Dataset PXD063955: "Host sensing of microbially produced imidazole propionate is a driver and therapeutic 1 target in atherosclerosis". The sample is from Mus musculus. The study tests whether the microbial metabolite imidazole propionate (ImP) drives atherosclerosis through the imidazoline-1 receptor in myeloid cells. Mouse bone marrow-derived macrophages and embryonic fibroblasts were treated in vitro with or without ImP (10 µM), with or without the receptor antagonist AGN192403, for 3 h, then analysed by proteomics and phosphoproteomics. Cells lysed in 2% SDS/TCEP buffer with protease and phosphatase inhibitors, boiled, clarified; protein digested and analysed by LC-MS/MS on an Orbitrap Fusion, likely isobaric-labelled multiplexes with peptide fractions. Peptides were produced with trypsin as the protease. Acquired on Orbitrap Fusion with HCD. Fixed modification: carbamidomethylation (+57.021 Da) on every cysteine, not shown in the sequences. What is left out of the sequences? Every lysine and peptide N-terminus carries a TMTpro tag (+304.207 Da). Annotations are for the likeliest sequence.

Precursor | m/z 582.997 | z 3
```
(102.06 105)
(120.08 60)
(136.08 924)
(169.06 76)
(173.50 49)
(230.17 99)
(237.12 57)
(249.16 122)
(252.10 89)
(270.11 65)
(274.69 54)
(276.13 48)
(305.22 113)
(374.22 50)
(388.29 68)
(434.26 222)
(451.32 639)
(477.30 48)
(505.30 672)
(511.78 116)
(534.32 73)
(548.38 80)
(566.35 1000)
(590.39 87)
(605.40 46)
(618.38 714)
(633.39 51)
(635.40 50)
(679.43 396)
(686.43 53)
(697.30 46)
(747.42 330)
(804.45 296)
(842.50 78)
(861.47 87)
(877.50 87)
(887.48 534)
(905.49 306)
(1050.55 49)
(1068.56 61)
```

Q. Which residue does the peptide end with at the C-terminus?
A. Residue: lysine (K).

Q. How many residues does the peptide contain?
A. 10 residues.

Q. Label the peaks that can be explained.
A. 102.06 is imm. E; 136.08 is imm. Y; 305.22 is cleaved tag; 434.26 is b1; 451.32 is y1; 477.30 is a2; 505.30 is b2; 566.35 is y2; 590.39 is a3; 618.38 is b3; 679.43 is y3; 747.42 is b4; 804.45 is b5; 842.50 is y4; 877.50 is a6; 887.48 is b6-H2O; 905.49 is b6; 1050.55 is b7-H2O; 1068.56 is b7

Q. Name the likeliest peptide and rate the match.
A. EAIEGTYIDK
Confidence in the match: very strong

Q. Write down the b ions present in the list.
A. b1, b2, b3, b4, b5, b6 and b7.

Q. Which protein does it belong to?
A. Small ribosomal subunit protein uS17 (Rps11, P62281), residues 49 to 58; number of other genes with the same peptide: 1.

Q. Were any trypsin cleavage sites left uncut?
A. No.

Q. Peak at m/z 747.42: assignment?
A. It is b4 at m/z 747.42: the first 4 residues (EAIE), charge 1+.